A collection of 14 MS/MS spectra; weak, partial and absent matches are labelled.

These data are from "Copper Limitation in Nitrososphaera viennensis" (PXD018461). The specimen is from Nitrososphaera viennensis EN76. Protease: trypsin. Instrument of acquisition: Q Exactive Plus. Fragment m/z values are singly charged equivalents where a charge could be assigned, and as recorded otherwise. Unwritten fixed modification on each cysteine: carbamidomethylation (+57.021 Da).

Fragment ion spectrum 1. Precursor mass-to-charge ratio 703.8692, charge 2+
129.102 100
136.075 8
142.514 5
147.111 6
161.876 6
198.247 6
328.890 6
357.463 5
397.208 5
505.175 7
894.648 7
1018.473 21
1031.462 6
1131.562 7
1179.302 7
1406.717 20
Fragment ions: 147.111 y1 +K; 397.208 y3 +YS; 1018.473 y9; 1131.562 y10 +L; 129.102 y1-H2O; 136.075 immonium Y
Interpretation: KFLSGFQTTYSK
Assignment confidence: fairly confident
Backbone bonds with an ion: 4 of 11
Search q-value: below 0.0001
Order taken from the database: K1-F2, S4-T9, Y10-S11

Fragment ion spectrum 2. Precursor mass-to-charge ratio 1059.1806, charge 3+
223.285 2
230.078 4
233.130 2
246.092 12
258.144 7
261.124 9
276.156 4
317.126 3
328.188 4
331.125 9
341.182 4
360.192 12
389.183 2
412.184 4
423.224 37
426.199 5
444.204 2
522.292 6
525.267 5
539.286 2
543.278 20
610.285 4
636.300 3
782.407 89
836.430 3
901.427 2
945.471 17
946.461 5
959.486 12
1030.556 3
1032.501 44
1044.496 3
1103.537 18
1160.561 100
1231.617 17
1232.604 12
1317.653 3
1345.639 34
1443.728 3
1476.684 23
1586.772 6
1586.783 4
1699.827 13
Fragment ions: 276.156 y2 +EK; 423.224 y3 +F; 522.292 y4 +V; 782.407 y6 +PY; 945.471 y7 +Y; 1032.501 y8 +S; 1103.537 y9 +A; 1160.561 y10 +G; 1345.639 y12 +NA; 1476.684 y13 +M; 328.188 b3 +VID; 543.278 b5 +NT; 1586.772 b15; 258.144 y2-H2O; 525.267 b5-H2O; 230.078 int(DN); 233.130 int(YP-CO); 246.092 int(MN); 261.124 int(YP); 317.126 int(MNA); 331.125 int(DNT); 341.182 int(PDK); 360.192 int(PYV); 389.183 int(SGIM); 539.286 int(PTPDK); 636.300 int(PYVFE)
Interpretation: VIDNTPTPDKVFDSGIMNAGASYPYVFEK
Assignment confidence: confident
Backbone bonds with an ion: 13 of 28
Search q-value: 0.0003
Order taken from the database: V1-D3, N4-T5, P6-G15, N18-A19, P24-Y25, E28-K29

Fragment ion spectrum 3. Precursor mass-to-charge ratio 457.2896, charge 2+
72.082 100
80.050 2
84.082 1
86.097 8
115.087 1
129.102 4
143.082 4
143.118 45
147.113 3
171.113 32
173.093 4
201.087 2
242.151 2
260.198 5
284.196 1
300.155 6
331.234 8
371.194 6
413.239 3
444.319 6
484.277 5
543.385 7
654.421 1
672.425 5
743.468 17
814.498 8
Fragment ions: 147.113 y1 +K; 260.198 y2 +L; 331.234 y3 +A; 444.319 y4 +I; 543.385 y5 +V; 672.425 y6 +E; 743.468 y7 +A; 814.498 y8 +A; 171.113 b2 +VA; 242.151 b3 +A; 371.194 b4 +E; 129.102 y1-H2O; 654.421 y6-H2O; 143.118 a2; 115.087 int(AA-CO); 143.082 int(AA); 173.093 int(AE-CO); 201.087 int(AE); 284.196 int(VIA); 300.155 int(AEV); 413.239 int(AEVI); 72.082 immonium V; 84.082 immonium K-NH3; 86.097 immonium L/I
Interpretation: VAAEVIALK
Assignment confidence: confident
Backbone bonds with an ion: 8 of 8
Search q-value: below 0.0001
Order taken from the database: none

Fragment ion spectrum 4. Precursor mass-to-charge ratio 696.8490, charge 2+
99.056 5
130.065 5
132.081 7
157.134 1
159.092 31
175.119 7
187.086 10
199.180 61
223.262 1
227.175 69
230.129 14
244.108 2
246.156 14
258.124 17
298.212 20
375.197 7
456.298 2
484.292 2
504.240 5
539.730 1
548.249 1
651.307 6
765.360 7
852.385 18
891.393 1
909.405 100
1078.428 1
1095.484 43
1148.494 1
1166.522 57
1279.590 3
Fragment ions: 175.119 y1 +R; 246.156 y2 +A; 375.197 y3 +E; 504.240 y4 +E; 651.307 y5 +F; 852.385 y7 +SN; 909.405 y8 +G; 1095.484 y9 +W; 548.249 y9^2; 1166.522 y10 +A; 227.175 b2 +LL; 298.212 b3 +A; 484.292 b4 +W; 891.393 y8-H2O; 539.730 y9-NH3^2; 199.180 a2; 456.298 a4; 230.129 int(AW-CO); 244.108 int(WG); 258.124 int(AW); 159.092 immonium W
Interpretation: LLAWGSNFEEAR
Assignment confidence: confident
Backbone bonds with an ion: 9 of 11
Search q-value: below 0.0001
Order taken from the database: S6-N7

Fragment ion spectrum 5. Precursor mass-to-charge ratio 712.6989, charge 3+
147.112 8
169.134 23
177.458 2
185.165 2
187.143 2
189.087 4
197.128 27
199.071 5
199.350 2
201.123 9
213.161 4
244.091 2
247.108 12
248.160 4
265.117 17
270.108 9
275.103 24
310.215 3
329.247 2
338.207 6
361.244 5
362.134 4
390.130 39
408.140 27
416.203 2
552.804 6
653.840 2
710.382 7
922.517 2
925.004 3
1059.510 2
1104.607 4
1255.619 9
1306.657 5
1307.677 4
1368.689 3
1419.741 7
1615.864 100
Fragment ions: 147.112 y1 +K; 248.160 y2 +T; 361.244 y3 +L; 1104.607 y11; 552.804 y11^2; 1306.657 y13 +SD; 1419.741 y14 +I; 710.382 y14^2; 1615.864 y16 +PV; 408.140 b3 +EYD; 275.103 b2-H2O; 390.130 b3-H2O; 265.117 a2; 169.134 int(PV-CO); 185.165 int(VI-CO); 189.087 int(TS); 197.128 int(PV); 201.123 int(IS); 213.161 int(VI); 310.215 int(IPV)
Interpretation: EYDIPVISDGGIRTSGDLTK
Assignment confidence: fairly confident
Backbone bonds with an ion: 8 of 19
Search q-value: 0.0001
Order taken from the database: E1-D3, P5-V6, S8-D9, G10-D17

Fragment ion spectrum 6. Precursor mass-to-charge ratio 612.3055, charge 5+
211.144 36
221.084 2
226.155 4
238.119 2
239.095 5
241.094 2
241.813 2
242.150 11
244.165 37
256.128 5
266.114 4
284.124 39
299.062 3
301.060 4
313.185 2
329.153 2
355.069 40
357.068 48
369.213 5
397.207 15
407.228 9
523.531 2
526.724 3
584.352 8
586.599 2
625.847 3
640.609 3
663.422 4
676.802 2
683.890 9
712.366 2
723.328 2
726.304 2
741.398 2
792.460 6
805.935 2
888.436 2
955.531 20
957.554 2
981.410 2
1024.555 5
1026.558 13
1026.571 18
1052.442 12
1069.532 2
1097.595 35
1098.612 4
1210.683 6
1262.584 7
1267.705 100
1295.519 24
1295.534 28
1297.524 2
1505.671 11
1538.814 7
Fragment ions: 244.165 y2 +PK; 407.228 y3 +Y; 663.422 y5 +KK; 792.460 y6 +E; 955.531 y7 +Y; 1026.558 y8 +A; 1097.595 y9 +A; 1210.683 y10 +L; 1267.705 y11 +G; 683.890 y12^2 +V; 741.398 y13^2 +D; 1538.814 y14 +G; 284.124 b3 +DAP; 397.207 b4 +L; 226.155 y2-H2O; 625.847 y11-NH3^2; 266.114 b3-H2O; 256.128 a3; 369.213 a4; 211.144 int(PL); 242.150 int(GLA); 313.185 int(GLAA)
Interpretation: DAPLPASMQAHEEAAGDVGLAAYEKKYPK
Assignment confidence: confident
Backbone bonds with an ion: 14 of 28
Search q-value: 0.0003
Order taken from the database: D1-P3, P5-A15, P28-K29

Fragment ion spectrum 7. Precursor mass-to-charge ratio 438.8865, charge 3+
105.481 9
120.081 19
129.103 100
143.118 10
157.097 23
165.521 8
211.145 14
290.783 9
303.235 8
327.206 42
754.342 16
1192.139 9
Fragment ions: 754.342 y6; 157.097 b2 +GV; 327.206 b4 +VA; 129.103 a2; 120.081 immonium F
Interpretation: GVVAFSPDHETR
Assignment confidence: fairly confident
Backbone bonds with an ion: 3 of 11
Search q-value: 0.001
Order taken from the database: G1-V2, V3-A4, F5-S6, P7-R12

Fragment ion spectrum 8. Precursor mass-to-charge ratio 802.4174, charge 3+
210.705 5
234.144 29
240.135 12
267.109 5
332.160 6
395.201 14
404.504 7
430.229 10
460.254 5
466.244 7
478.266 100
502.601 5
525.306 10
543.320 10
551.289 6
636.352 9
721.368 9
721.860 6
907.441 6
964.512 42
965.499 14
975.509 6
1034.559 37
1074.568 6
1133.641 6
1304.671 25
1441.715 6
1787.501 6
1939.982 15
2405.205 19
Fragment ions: 234.144 y2 +SK; 478.266 y4 +PF; 907.441 y7 +EHY; 1304.671 y11; 1441.715 y12 +H; 721.368 y12^2; 1939.982 y18; 1074.568 y20^2 +HA; 395.201 b3 +KEH; 466.244 b4 +A; 964.512 b10; 551.289 b11^2 +H; 636.352 b13^2 +GL; 460.254 y4-H2O; 240.135 b2-H2O; 267.109 int(EH); 332.160 int(PFS)
Interpretation: KEHAGTAGLVHGLNIEHYPFSK
Assignment confidence: fairly confident
Backbone bonds with an ion: 9 of 21
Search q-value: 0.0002
Order taken from the database: K1-E2, G5-V10, G12-L13, N14-I15, E16-Y18, P19-F20, S21-K22

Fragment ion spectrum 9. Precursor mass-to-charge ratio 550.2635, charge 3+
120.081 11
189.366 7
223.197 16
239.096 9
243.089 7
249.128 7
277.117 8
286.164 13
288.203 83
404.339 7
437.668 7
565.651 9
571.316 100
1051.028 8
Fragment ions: 288.203 y2 +LR; 571.316 y5 +PAD; 286.164 y5^2; 277.117 b2 +FE; 249.128 a2; 120.081 immonium F
Interpretation: FEEWWNSVPADLR
Assignment confidence: fairly confident
Backbone bonds with an ion: 3 of 12
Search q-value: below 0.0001
Order taken from the database: F1-E2, E3-V8, P9-D11, L12-R13

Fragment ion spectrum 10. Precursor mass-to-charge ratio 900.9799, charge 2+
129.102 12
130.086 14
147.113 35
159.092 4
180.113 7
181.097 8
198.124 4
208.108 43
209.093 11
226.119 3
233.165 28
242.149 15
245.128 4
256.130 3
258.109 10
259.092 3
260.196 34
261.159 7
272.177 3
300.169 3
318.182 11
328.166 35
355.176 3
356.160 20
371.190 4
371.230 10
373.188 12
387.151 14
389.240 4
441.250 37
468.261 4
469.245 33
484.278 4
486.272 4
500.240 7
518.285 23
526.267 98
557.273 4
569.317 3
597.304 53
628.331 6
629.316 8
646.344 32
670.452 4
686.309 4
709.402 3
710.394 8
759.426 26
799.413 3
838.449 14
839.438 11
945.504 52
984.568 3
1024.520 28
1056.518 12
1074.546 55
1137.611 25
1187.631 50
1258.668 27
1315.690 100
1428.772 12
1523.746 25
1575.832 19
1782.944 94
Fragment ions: 147.113 y1 +K; 260.196 y2 +I; 389.240 y3 +E; 518.285 y4 +E; 646.344 y5 +Q; 759.426 y6 +I; 945.504 y7 +W; 1074.546 y8 +E; 1187.631 y9 +L; 1258.668 y10 +A; 1315.690 y11 +G; 1428.772 y12 +L; 1575.832 y13 +F; 226.119 b2 +QP; 373.188 b3 +F; 486.272 b4 +L; 129.102 y1-H2O; 130.086 y1-NH3; 371.230 y3-H2O; 628.331 y5-H2O; 629.316 y5-NH3; 208.108 b2-H2O; 209.093 b2-NH3; 355.176 b3-H2O; 356.160 b3-NH3; 468.261 b4-H2O; 469.245 b4-NH3; 526.267 b5-NH3; 597.304 b6-NH3; 709.402 b7-H2O; 710.394 b7-NH3; 838.449 b8-H2O; 839.438 b8-NH3; 1024.520 b9-H2O; 1137.611 b10-H2O; 1523.746 b13-H2O; 198.124 a2; 233.165 int(FL-CO); 242.149 int(IQ); 245.128 int(PF); 258.109 int(QE); 259.092 int(EE); 261.159 int(FL); 272.177 int(WI-CO); 300.169 int(WI); 318.182 int(FLG); 371.190 int(IQE); 387.151 int(QEE); 557.273 int(EWIQ); 159.092 immonium W
Interpretation: QPFLGALEWIQEEIK
Assignment confidence: confident
Backbone bonds with an ion: 13 of 14
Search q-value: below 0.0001
Order taken from the database: Q1-P2

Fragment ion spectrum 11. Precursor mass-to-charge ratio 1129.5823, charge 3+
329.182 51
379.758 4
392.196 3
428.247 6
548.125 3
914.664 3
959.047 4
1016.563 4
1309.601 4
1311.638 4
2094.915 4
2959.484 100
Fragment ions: 2959.484 y25; 329.182 b3 +SLQ; 428.247 b4 +V
Interpretation: SLQVPLQEAVSNIGNYDRVVWIHTMYTPR
Assignment confidence: tentative

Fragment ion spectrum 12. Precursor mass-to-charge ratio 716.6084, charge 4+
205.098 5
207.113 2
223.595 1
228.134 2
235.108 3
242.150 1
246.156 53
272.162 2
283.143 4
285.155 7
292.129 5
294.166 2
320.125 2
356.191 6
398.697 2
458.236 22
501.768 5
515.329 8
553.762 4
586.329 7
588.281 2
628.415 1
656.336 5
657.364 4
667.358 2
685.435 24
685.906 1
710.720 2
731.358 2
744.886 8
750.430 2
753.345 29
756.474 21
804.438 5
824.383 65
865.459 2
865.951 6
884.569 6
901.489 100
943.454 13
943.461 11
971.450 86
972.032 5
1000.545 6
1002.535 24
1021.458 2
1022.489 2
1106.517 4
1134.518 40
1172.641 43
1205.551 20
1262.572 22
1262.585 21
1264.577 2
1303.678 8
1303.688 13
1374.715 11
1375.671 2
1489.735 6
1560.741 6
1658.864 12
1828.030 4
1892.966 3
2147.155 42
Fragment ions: 246.156 y2 +AR; 458.236 y4 +PD; 586.329 y5 +K; 657.364 y6 +A; 804.438 y7 +F; 901.489 y8 +P; 1002.535 y9 +T; 501.768 y9^2; 1172.641 y11 +GL; 1303.678 y12 +M; 1374.715 y13 +A; 744.886 y14^2 +N; 1658.864 y16 +GL; 865.459 y17^2 +A; 1892.966 y18 +Y; 294.166 b2 +HR; 753.345 b6; 824.383 b7 +A; 971.450 b8 +F; 1134.518 b9 +Y; 1205.551 b10 +A; 1262.572 b11 +G; 1375.671 b12 +L; 1560.741 b14 +NA; 285.155 y5-NH3^2; 943.454 a8; 1106.517 a9; 207.113 int(YA-CO); 228.134 int(LN); 235.108 int(YA); 242.150 int(AGL); 272.162 int(GLT); 292.129 int(YAG); 356.191 int(AGLN); 656.336 int(PFAKPD)
Interpretation: HRICADAFYAGLNAMGLTPFAKPDAR
Assignment confidence: confident
Backbone bonds with an ion: 18 of 25
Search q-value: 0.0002
Order taken from the database: H1-R2, I3-D6, G16-L17, P23-D24, A25-R26

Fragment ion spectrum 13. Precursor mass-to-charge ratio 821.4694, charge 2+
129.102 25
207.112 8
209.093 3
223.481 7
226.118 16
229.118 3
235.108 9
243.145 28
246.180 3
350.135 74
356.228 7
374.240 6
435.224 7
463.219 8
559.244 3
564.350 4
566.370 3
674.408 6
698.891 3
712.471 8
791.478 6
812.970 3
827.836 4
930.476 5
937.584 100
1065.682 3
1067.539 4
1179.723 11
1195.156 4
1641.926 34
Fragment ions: 246.180 y2 +VK; 374.240 y3 +Q; 712.471 y6 +PIK; 937.584 y9 +PGA; 1065.682 y10 +K; 1179.723 y11 +N; 235.108 b2 +SF; 350.135 b3 +D; 463.219 b4 +I; 930.476 b9; 129.102 y1-H2O; 356.228 y3-H2O; 207.112 a2; 435.224 a4; 1641.926 precursor; 226.118 int(PGA); 229.118 int(DI); 243.145 int(NK); 564.350 int(PGAPIK); 566.370 int(PIKQV)
Interpretation: SFDINKPGAPIKQVK
Assignment confidence: confident
Backbone bonds with an ion: 8 of 14
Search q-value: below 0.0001
Order taken from the database: S1-F2, P7-A9, P10-K12, V14-K15

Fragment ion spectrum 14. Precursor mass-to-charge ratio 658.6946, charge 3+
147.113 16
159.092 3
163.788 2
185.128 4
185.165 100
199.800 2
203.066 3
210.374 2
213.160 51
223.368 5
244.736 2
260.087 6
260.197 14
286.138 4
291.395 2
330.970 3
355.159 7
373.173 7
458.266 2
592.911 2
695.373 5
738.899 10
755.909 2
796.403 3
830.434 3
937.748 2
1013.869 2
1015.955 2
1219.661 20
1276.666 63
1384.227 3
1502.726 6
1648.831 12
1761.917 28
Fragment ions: 147.113 y1 +K; 260.197 y2 +L; 1219.661 y9; 1276.666 y10 +G; 695.373 y11^2 +L; 738.899 y12^2 +S; 796.403 y13^2 +D; 1648.831 y14 +G; 1761.917 y15 +L; 213.160 b2 +IV; 185.165 a2; 203.066 int(DS); 260.087 int(GDS); 286.138 int(LGD); 373.173 int(LGDS); 159.092 immonium W
Interpretation: IVLGDSLGPDEYRLWLK
Assignment confidence: confident
Backbone bonds with an ion: 9 of 16
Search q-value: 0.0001
Order taken from the database: I1-V2, P9-W15